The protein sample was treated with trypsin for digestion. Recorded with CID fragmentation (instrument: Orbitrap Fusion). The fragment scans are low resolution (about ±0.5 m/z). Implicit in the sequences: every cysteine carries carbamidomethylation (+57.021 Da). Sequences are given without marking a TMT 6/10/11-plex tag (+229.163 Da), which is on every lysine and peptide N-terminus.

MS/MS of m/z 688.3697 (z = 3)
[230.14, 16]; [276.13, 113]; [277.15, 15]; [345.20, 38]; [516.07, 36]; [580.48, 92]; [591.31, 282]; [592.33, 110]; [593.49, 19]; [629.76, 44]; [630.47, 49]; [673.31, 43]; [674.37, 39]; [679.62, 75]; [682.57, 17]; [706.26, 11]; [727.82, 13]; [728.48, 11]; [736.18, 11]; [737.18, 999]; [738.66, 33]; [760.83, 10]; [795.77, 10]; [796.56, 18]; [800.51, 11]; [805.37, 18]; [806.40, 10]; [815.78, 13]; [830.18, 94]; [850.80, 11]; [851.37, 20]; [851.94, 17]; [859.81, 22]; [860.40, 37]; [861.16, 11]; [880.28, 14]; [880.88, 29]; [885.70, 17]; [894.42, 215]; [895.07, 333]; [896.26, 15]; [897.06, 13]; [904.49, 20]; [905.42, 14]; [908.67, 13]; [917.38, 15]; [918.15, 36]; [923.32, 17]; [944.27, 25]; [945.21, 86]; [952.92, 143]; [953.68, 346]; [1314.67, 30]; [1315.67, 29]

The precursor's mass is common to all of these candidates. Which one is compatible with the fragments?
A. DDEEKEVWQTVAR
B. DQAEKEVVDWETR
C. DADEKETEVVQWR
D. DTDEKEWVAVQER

It's B: DQAEKEVVDWETR.

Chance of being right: 0.99
Peak assignments: b9++ = 737.18 | y4 = 591.31 | b11++ = 894.42 | y2 = 276.13 | y4 isotope = 592.33 | b10++ = 830.18 | b6++ = 580.48 | b12++ = 945.21 | b8++ = 679.62 | b7++ = 629.76 | b4 = 673.31 | b1 = 345.20 | y12++ = 860.40 | y7 = 904.49 | y7 isotope = 905.42